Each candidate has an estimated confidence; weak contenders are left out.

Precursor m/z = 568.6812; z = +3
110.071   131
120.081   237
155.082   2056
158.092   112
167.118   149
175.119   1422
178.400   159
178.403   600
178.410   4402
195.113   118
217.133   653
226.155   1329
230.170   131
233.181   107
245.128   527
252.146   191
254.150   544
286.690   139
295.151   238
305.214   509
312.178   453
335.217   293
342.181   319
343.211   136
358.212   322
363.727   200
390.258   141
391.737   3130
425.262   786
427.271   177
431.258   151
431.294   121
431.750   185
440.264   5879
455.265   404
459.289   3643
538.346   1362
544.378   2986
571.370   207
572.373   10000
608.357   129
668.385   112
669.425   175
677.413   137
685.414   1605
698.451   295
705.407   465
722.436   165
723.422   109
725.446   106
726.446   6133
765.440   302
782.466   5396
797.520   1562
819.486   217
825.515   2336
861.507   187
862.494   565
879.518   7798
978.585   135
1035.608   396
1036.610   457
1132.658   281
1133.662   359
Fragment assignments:
| m/z | ion |
|---|---|
| 572.373 | b3 |
| 879.518 | y7 |
| 726.446 | b5 |
| 440.264 | y7^2+ |
| 782.466 | y6 |
| 459.289 | b2 |
| 391.737 | y6^2+ |
| 544.378 | a3 |
| 825.515 | b6 |
| 155.082 | PG internal |
| 685.414 | y5 |
| 797.520 | a6 |
| 175.119 | y1 |
| 538.346 | y4 |
| 425.262 | y3 |
| 217.133 | PF-28 internal |
| 862.494 | y7-17 |
| 254.150 | PGV internal |
| 245.128 | PF internal |
| 305.214 | whole tag |
| 705.407 | PPFLLH internal |
| 1036.610 | y9 iso1 |
| 312.178 | y2 |
| 455.265 | PPFL internal |
| 1035.608 | y9 |
| 1133.662 | y10 iso1 |
| 358.212 | PFL internal |
| 342.181 | PPF internal |
| 765.440 | y6-17 |
| 698.451 | a5 |
| 1132.658 | y10 |
| 295.151 | y2-17 |
| 120.081 | Imm-F |
| 431.750 | y7-17^2+ |
| 669.425 | b4 |
| 167.118 | PP-28 internal |
| 343.211 | y5^2+ |
| 978.585 | y8 |
| 110.071 | Imm-H |
| 608.357 | PFLLH internal |
| 431.294 | a2 |
| 195.113 | PP internal |
| 158.092 | y1-17 |
| 668.385 | y5-17 |
Rank 1: [+304.2071]-PGLPGVPPFLLHR
Probability: 99%
Other candidates: nothing close
Theoretical neutral mass: 1703.0207 Da
Precursor mass error: +0.6 ppm
Bonds covered: 11 of 12
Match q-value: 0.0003
Source protein: Putative hydrolase DDAH2 (DDAH2, O95865)
Species: Homo sapiens
Measured neutral mass: 1703.022 Da

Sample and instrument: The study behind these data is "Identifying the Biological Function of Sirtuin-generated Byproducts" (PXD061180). The sample under study is from Homo sapiens. Sample conditions: strain: HCT116; material: cell lysate; extract: soluble fraction after 48-58 °C heat gradient; multiplexed treatments: water control, O-acetyl-ADP-ribose, ADP-ribose, nicotinamide, NAD, AMP (1 mM each). Protease for the digest: trypsin. Fragment spectra were generated by HCD and measured on Orbitrap Fusion Lumos.